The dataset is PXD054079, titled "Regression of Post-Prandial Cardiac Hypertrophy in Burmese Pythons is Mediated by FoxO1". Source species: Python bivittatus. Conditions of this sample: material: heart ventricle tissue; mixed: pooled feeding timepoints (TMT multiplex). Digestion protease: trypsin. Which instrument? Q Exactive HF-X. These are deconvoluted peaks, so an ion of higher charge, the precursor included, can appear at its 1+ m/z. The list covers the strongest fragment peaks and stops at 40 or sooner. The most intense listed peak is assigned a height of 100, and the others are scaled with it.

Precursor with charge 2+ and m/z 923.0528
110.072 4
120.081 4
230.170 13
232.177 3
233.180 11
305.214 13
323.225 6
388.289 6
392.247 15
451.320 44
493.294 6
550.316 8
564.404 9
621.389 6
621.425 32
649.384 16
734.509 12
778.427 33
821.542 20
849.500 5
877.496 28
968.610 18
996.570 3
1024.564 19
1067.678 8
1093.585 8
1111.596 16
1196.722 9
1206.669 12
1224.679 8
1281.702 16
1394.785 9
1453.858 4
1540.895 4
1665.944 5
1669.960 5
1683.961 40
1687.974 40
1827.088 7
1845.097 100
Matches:
* (tmtpro)-STGVEVFSLGIK(tmtpro): 0.99
Modified residues: a TMTpro tag on the N-terminus and a TMTpro tag on K12
Monoisotopic mass: 1844.0904 Da
Mass error: +0.3 ppm
Source protein: Collagen alpha-1(XII) chain (COL12A1, A0A9F2NBY7)
Position in protein: 267-278
Taxon: Python bivittatus
Measured neutral mass: 1844.091 Da
Stretches of unproven order: none
Assigned peaks: imm. F = 120.081 | tag ion = 305.214 | b1 = 392.247 | y1 = 451.320 | b2 = 493.294 | b3 = 550.316 | y2 = 564.404 | a4 = 621.389 | y3 = 621.425 | b4 = 649.384 | y4 = 734.509 | b5 = 778.427 | y5 = 821.542 | a6 = 849.500 | b6 = 877.496 | y6 = 968.610 | a7 = 996.570 | b7 = 1024.564 | y7 = 1067.678 | b8-H2O = 1093.585 | b8 = 1111.596 | y8 = 1196.722 | b9-H2O = 1206.669 | b9 = 1224.679 | b10 = 1281.702 | b11 = 1394.785 | y11 = 1453.858 | precursor = 1845.097